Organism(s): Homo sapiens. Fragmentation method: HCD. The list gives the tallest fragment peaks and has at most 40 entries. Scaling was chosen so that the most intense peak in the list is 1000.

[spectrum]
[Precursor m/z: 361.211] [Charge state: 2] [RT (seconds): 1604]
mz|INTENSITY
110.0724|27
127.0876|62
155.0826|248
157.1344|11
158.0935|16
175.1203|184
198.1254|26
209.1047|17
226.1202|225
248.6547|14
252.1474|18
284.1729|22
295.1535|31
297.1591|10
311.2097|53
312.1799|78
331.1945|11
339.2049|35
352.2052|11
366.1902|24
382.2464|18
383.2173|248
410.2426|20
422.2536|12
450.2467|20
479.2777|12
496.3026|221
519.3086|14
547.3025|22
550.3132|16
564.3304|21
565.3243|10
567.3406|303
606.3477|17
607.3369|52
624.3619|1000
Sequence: PGALAHR (99%)
Modified residues: none; Share of listed intensity explained: 96%; Protein: Ras and Rab interactor 1 (RIN1, Q13671); Residues: 686-692; Protein's organism: Homo sapiens; Measured neutral mass: 720.407 Da; Order not fixed by the main ion series: none
Peak assignments:
- 175.12: y1
- 312.18: y2
- 383.22: y3
- 496.30: y4
- 248.65: y4^2
- 567.34: y5
- 284.17: y5^2
- 624.36: y6
- 155.08: b2
- 226.12: b3
- 339.20: b4
- 410.24: b5
- 547.30: b6
- 158.09: y1-NH3
- 295.15: y2-NH3
- 366.19: y3-NH3
- 479.28: y4-NH3
- 550.31: y5-NH3
- 607.34: y6-NH3
- 127.09: a2
- 198.13: a3
- 311.21: a4
- 382.25: a5
- 519.31: a6
- 352.21: p-H2O^2
- 209.10: int. AH
- 110.07: H immonium